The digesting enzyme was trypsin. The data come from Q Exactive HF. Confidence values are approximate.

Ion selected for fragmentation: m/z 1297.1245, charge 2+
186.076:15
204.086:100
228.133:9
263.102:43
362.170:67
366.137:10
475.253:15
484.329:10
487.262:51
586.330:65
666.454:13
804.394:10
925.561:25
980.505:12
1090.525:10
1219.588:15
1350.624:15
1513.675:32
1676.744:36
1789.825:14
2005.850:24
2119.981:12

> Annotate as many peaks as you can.
mz,ion
362.17,b3
586.33,y5
487.26,y4
263.10,b2
1676.74,y13
1513.68,y12
1219.59,y10
475.25,b4
1350.62,y11
1789.83,y14
1090.53,y9

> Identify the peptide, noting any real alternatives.
DFVLLDTLYYMEC[+57.0215]KTDVPNTR
Conf.: almost certain

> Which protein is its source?
Sushi domain-containing protein (DPMN_097650, A0A9D4R6J9), residues 213 to 233; it is shared, with other genes numbering 1.

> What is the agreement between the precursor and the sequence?
The calculated m/z is 1297.1193, so the error is +4.0 ppm.

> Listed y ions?
y4, y5, y9, y10, y11, y12, y13 and y14.

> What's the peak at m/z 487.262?
What appears at m/z 487.262 is y4, namely the last 4 residues (PNTR), charge 1+.